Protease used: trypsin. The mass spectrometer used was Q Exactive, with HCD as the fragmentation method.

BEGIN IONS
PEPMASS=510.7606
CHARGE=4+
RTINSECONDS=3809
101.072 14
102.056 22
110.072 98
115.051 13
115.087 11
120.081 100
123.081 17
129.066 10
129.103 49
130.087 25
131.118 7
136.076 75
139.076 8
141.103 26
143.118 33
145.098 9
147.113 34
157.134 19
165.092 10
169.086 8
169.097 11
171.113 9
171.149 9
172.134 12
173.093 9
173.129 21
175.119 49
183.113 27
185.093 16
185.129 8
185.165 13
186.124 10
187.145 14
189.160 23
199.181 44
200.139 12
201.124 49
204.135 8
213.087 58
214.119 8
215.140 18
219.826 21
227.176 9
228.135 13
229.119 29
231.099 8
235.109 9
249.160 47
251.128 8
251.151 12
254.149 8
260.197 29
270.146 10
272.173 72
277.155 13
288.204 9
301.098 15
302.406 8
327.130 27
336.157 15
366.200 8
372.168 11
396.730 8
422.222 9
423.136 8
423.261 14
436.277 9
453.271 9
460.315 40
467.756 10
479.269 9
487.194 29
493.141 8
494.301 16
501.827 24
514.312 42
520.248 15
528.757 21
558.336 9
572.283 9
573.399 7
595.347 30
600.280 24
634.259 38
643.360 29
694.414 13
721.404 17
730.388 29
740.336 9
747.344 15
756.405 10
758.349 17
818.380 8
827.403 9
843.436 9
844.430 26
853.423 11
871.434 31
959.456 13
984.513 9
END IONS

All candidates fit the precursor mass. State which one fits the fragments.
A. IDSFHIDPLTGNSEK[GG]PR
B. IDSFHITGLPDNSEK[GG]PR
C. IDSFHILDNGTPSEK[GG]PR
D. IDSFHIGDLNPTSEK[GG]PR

B - IDSFHITGLPDNSEK[GG]PR. Series b and y, matched ions: 8 for A, 12 for B, 7 for C and 7 for D.

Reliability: 0.99
Assigned peaks: 102.056 imm E, 110.072 imm H, 120.081 imm F, 175.119 y1, 201.124 a2, 229.119 b2, 272.173 y2, 327.130 int. PDN, 372.168 int. SFH, 487.194 int. DSFH, 514.312 y3, 520.248 y8-NH3^2+, 528.757 y8^2+, 572.283 a5, 600.280 b5, 643.360 y4, 730.388 y5, 827.403 y6-NH3, 843.436 a8, 844.430 y6, 853.423 b8-H2O, 871.434 b8, 959.456 y7, 984.513 b9